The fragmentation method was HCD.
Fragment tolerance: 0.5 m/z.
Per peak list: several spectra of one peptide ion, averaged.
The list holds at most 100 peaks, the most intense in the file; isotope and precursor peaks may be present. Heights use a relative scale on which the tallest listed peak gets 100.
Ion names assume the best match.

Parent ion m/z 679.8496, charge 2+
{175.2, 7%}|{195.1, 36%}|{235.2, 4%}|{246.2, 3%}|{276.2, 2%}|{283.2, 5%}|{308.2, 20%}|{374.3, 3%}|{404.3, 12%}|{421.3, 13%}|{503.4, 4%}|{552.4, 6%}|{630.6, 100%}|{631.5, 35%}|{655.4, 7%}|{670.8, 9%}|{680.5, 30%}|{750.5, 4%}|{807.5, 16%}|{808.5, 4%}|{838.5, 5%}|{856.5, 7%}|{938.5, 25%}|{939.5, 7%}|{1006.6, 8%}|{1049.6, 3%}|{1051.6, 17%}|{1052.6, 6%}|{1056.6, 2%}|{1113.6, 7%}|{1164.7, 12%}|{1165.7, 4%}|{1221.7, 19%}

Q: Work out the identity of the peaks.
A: 246.2 [y2], 404.3 [y4], 503.4 [y5], 750.5 [y7], 807.5 [y8], 938.5 [y9], 1051.6 [y10], 1164.7 [y11], 1221.7 [y12], 195.1 [b2], 308.2 [b3], 421.3 [b4], 552.4 [b5], 856.5 [b8], 1056.6 [b10], 1113.6 [b11], 838.5 [b8-H2O], 670.8 [precursor-H2O^2], 808.5 [y8+i], 939.5 [y9+i], 1052.6 [y10+i], 1165.7 [y11+i]

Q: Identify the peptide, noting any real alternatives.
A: HGLIMGC(+57.02)SVTGVK (confidence 0.99)

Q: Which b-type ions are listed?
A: b2, b3, b4, b5, b8, b10 and b11.

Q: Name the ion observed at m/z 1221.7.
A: Identity of m/z 1221.7: y12 - the last 12 residues (GLIMGCSVTGVK), charge 1+.